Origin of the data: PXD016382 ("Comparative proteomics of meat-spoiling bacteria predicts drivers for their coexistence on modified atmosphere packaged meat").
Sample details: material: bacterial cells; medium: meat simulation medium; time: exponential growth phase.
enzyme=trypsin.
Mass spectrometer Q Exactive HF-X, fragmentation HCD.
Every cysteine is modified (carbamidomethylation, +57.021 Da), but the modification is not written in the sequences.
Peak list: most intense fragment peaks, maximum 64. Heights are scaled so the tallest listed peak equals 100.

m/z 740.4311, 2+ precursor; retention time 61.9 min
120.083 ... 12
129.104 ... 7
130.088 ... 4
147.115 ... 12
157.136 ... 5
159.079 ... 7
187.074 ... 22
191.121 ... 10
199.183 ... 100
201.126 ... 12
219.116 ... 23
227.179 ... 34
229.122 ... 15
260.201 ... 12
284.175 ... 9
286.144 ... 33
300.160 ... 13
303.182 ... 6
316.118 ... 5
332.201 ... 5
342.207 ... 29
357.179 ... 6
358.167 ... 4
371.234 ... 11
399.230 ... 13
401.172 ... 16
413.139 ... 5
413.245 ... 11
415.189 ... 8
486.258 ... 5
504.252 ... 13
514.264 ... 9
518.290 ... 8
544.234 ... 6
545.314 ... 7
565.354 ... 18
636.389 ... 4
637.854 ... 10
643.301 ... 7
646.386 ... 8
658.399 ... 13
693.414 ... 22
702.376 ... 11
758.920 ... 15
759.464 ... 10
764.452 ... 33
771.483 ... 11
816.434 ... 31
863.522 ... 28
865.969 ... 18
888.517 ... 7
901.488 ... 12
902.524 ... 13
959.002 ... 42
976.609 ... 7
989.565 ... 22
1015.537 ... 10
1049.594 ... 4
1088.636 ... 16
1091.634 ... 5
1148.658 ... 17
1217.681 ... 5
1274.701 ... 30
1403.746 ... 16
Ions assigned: y1 at 147.115 | y2 at 284.175 | y5 at 565.354 | y6 at 636.389 | y7 at 693.414 | y8 at 764.452 | y9 at 863.522 | y10 at 976.609 | y11 at 1091.634 | y12 at 1148.658 | b2 at 219.116 | b3 at 332.201 | b5 at 504.252 | y1-H2O at 129.104 | y1-NH3 at 130.088 | a2 at 191.121 | internal-IGD at 286.144 | internal-AIGD at 357.179 | internal-IGDI at 399.230 | immonium F at 120.083
Top hit: FAIGDIVAGAPLAHK
Estimated confidence: near certain
Theoretical neutral mass: 1478.8245 Da
Matched intensity: 30%
Bond coverage: 11 of 14
Protein match: Dihydrolipoyl dehydrogenase (lpdA, A0A1D2LH46)
Residues: 310-324
Species: Brochothrix thermosphacta
Specificity: one end was not made by the enzyme
Order not shown by the fragments: F1-A2, P11-A13